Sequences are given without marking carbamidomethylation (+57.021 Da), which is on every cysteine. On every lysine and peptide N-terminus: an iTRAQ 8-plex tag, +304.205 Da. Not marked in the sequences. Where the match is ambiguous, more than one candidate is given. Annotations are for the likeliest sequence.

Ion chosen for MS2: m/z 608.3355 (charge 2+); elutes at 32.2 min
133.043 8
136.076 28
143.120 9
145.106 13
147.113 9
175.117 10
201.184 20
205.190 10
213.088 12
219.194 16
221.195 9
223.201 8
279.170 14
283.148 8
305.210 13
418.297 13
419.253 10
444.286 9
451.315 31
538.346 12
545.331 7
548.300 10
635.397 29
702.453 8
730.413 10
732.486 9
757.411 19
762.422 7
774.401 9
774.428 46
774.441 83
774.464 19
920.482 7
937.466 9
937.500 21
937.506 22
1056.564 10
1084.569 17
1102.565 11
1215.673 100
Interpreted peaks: 136.076 = Imm-Y, 279.170 = y_2, 305.210 = whole tag, 545.331 = b_2-NH3, 757.411 = b_4-NH3, 774.441 = b_4, 920.482 = b_5-NH3, 937.506 = b_5, 1084.569 = b_6, 1215.673 = precursor
First choice: RTPDYFL
Assignment confidence: 95%
Molecular formula: C50[13C]7H86N13[15N]O15
Mass error: -3.1 ppm
Intensity explained: 43%
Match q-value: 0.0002
Neutral mass: 1214.656 Da
Order not shown by the fragments: R1-D4

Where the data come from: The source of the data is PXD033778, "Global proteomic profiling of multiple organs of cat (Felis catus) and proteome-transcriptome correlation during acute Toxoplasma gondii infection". Derived from Felis catus. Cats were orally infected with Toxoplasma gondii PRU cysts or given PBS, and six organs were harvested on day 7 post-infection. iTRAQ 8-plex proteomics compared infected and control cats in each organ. Sample conditions: time: 7 days post-infection. The sample was digested using trypsin. MS used: TripleTOF 5600.